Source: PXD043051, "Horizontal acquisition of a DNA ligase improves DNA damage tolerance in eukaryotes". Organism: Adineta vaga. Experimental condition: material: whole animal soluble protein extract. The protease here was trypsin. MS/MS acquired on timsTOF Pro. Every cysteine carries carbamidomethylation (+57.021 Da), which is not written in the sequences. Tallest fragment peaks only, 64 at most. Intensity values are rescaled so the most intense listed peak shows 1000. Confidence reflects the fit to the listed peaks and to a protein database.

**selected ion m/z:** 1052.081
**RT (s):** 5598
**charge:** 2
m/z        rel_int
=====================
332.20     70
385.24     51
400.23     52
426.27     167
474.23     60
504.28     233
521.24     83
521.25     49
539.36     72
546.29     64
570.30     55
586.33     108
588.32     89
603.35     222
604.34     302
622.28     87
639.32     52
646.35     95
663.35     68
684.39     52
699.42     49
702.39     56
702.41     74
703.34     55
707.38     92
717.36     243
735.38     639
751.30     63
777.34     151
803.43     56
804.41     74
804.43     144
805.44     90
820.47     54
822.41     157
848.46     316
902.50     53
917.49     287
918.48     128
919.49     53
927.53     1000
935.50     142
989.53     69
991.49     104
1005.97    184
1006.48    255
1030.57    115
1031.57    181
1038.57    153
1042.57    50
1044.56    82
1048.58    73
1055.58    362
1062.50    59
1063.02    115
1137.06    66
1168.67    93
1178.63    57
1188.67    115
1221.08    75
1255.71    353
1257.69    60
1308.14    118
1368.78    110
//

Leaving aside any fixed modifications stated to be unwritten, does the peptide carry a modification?
No modifications to list.

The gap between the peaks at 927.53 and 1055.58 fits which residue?
Gap 128.05: glutamine (Q), residue mass 128.06.

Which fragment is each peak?
y3 332.20
y5 504.28
y6 603.35
y7 702.41
y9 927.53
y10 1055.58
y11 1168.67
y12 1255.71
y13 1368.78
b4 521.24
b5 622.28
b6 735.38
b7 848.46
b8 935.50
b9 1048.58
y6-NH3 586.33
y10-NH3 1038.57
b6-H2O 717.36
b8-H2O 917.49
b9-H2O 1030.57
a6 707.38
a7 820.47

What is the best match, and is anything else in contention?
MLFETLLSLQPQVVATQGK
Posterior probability: 0.99